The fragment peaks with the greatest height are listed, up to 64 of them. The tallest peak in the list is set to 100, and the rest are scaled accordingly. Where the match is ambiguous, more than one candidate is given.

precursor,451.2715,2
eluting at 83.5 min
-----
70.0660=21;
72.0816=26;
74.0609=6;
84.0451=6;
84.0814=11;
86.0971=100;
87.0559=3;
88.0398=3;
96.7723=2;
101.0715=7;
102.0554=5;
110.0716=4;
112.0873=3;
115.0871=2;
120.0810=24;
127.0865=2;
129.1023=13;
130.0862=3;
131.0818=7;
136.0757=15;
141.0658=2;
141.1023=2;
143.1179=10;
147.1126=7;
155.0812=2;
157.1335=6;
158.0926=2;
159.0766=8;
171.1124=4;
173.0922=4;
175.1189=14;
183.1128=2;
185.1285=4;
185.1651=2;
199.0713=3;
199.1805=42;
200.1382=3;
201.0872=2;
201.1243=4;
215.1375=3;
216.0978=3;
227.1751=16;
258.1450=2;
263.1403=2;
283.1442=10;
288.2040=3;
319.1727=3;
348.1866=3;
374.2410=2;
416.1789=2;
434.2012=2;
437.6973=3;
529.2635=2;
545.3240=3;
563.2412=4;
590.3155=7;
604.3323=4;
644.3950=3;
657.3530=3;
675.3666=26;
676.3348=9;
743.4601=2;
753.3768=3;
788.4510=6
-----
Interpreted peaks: 147.1126 (y1), 545.3240 (y5), 644.3950 (y6), 743.4601 (y7), 159.0766 (b2), 258.1450 (b3), 129.1023 (y1-H2O), 130.0862 (y1-NH3), 200.1382 (y2-H2O), 201.1243 (y2-NH3), 141.0658 (b2-H2O), 131.0818 (a2), 72.0816 (immonium V), 84.0814 (immonium K-NH3), 86.0971 (immonium L/I)
Best hit: SAVVN(deam)LVAK (0.50)
Observed mass: 900.528 Da

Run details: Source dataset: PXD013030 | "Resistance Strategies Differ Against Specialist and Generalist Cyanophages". The sample: organism: Synechococcus; treatment: cyanophage infection. The protease used was trypsin. Mass spectrometer Q Exactive, fragmentation HCD.